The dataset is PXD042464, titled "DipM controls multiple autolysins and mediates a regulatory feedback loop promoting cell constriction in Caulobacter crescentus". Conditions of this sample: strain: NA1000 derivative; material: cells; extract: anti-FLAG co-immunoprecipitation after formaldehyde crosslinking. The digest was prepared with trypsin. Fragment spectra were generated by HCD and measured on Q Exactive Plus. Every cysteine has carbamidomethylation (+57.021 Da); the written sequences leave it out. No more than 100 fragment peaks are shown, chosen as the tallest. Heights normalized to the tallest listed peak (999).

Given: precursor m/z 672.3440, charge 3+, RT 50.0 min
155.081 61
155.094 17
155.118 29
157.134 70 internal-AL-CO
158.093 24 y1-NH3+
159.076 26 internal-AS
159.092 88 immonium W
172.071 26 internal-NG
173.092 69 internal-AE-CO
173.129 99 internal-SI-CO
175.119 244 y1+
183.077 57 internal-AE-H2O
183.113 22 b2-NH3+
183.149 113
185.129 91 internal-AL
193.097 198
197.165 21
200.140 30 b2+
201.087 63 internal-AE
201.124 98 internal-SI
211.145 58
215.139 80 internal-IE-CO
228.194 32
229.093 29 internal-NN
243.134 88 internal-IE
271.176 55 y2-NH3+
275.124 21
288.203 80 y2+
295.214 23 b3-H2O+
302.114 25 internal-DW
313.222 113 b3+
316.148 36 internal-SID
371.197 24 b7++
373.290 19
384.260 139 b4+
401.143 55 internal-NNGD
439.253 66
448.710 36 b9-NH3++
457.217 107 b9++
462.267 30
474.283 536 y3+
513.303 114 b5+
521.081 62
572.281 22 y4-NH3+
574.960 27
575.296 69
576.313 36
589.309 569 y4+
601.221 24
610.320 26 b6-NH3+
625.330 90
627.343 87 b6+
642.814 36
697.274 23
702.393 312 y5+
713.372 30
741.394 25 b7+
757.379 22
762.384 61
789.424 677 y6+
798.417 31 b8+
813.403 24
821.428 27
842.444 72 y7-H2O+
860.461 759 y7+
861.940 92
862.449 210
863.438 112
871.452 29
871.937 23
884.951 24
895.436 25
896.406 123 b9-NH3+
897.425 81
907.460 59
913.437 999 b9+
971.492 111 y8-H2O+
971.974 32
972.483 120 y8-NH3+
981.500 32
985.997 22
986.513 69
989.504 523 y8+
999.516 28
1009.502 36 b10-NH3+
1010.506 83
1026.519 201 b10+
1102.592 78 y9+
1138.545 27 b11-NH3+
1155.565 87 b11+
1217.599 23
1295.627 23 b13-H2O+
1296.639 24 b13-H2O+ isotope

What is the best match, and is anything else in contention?
KALAENNGDIEASIDWLR (almost certain, 99%)

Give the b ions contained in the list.
b2, b3, b4, b5, b6, b7, b8, b9, b10 and b11.

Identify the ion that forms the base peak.
Ion b9+ is the peak at m/z 913.437: the first 9 residues (KALAENNGD), charge 1+.

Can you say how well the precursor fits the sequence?
The m/z should be 672.3446 in theory, so the error is -0.9 ppm.